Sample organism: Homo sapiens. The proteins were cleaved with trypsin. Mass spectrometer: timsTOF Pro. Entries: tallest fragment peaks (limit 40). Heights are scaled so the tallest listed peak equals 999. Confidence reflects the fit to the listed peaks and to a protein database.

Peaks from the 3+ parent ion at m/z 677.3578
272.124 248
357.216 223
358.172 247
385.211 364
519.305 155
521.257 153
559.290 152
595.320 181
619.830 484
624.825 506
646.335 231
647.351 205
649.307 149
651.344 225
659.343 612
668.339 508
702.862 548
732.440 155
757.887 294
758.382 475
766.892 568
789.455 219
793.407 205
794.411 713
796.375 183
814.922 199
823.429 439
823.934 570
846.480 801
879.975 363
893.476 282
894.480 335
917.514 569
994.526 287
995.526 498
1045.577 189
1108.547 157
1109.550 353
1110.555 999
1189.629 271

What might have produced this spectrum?
AAELLQSQGSQAGGSQTLKR [very strong]

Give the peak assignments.
y8 846.480, y13++ 659.343, y16++ isotope 823.934, y9 917.514, y15++ 766.892, y14++ 702.862, y15-NH3++ 758.382, y16++ 823.429, b4 385.211, y17++ 879.975, y15-H2O++ 757.887, y12 1189.629, b3 272.124, a4 357.216, y7 789.455, y16-NH3++ 814.922, y10 1045.577, y12++ 595.320, y6 732.440

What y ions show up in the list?
y6, y7, y8, y9, y10, y12, y13, y14, y15, y16 and y17.

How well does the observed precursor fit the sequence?
Theoretical m/z 677.3590; mass error -1.8 ppm.